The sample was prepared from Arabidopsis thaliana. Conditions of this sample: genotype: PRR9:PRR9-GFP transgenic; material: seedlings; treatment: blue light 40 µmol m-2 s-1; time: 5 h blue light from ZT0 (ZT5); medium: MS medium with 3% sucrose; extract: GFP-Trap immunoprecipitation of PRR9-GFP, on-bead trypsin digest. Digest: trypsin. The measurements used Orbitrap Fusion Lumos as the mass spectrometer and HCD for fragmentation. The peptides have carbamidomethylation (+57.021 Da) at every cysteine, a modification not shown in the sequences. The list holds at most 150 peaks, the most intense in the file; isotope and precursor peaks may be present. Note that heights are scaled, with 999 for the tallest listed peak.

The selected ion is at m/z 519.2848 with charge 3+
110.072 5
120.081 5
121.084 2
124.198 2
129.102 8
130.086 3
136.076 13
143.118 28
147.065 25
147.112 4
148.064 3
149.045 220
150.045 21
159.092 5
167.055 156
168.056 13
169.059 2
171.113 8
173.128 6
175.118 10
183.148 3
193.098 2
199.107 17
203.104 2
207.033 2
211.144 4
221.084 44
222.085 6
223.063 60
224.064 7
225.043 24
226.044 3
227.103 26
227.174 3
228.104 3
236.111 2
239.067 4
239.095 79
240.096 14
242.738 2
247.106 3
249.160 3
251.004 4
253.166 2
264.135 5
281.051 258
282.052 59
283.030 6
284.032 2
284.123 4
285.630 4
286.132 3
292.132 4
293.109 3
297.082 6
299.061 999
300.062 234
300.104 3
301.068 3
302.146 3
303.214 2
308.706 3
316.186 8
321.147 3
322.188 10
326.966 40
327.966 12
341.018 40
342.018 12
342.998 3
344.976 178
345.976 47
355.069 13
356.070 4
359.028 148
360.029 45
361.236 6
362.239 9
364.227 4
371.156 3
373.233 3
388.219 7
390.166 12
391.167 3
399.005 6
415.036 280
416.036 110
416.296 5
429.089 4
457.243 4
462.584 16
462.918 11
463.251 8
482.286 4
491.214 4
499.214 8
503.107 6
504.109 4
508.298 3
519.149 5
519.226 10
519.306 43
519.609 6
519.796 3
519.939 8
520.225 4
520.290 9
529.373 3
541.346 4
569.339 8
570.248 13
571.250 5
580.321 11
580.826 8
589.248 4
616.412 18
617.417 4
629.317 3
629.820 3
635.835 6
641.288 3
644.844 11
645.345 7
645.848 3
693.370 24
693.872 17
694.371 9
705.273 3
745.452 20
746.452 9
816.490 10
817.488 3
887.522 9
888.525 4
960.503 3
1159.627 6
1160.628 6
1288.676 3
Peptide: AVPEGSQAAESLLRK - 90%
Modified residues: none
Molecular formula: C66H114N20O23
Calculated monoisotopic mass: 1554.8366 Da
Bonds covered: 11 of 14
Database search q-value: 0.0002
Species: Arabidopsis thaliana
Neutral mass: 1554.833 Da
Order taken from the database: A1-V2, G5-S6, S11-L12
Fragment annotation: 129.102 y1-H2O; 130.086 y1-NH3; 143.118 a2; 147.112 y1; 171.113 b2; 303.214 y2; 308.706 y5++; 364.227 y6-H2O++; 373.233 y6++; 416.296 y3; 462.584 y13+++; 462.918 y13+++ iso1; 463.251 y13+++ iso2; 508.298 y9++; 580.321 y11++; 580.826 y11++ iso1; 616.412 y5; 617.417 y5 iso1; 635.835 y12-H2O++; 644.844 y12++; 645.345 y12++ iso1; 645.848 y12++ iso2; 693.370 y13++; 693.872 y13++ iso1; 694.371 y13++ iso2; 745.452 y6; 746.452 y6 iso1; 816.490 y7; 817.488 y7 iso1; 887.522 y8; 888.525 y8 iso1; 1288.676 y12